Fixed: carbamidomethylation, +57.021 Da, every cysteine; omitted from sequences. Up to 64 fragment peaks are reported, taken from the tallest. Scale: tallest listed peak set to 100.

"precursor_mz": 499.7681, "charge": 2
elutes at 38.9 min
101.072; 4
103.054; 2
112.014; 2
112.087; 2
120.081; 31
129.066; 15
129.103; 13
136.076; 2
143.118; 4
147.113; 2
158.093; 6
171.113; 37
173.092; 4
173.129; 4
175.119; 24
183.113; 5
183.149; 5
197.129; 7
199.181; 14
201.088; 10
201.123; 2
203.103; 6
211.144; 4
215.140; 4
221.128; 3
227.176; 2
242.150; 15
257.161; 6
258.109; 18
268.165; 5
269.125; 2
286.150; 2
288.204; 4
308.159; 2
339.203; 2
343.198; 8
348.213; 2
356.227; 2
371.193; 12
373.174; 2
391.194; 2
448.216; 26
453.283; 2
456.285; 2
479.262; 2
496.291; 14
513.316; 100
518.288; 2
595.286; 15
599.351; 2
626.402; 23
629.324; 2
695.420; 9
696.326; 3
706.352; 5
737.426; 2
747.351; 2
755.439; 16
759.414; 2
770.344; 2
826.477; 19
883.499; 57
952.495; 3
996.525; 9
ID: [Gln->pyro-Glu]-QQLQTEIR - good, 90%
PTMs: cyclisation to pyroglutamate on the N-terminus | Theoretical neutral mass: 997.5193 Da | Mass error: +2.4 ppm | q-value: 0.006 | Observed mass: 997.522 Da
Ion assignments: {"101.072": "immonium Q", "112.087": "immonium R-NH3", "158.093": "y1-NH3", "175.119": "y1", "288.204": "y2", "518.288": "y4", "629.324": "y5-NH3"}

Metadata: Recorded for this sample: organism: Treponema pedis; material: cell pellet. Digestion: trypsin. The instrument was Q Exactive.